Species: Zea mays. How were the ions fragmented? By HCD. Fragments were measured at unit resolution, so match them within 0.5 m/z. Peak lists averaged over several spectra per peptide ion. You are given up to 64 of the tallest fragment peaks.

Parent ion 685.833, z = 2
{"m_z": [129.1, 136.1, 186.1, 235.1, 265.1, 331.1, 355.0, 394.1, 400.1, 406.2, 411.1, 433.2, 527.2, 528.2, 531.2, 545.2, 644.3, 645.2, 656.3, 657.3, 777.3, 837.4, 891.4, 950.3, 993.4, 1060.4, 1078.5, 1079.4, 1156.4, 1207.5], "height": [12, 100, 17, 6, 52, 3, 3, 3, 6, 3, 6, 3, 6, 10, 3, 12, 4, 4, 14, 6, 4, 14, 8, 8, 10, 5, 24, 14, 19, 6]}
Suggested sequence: YEELYQQNGVK - 0.90
Mods: none; Calculated mass: 1369.6514 Da; Share of listed intensity explained: 42%
What each peak is: y1-H2O at 129.1, a2 at 265.1, a3 at 394.1, y4-NH3 at 400.1, y5-H2O at 527.2, y5-NH3 at 528.2, y5 at 545.2, y6-NH3 at 656.3, y6-NH3 M+1 at 657.3, y9-H2O at 1060.4, y9 at 1078.5, y9 M+1 at 1079.4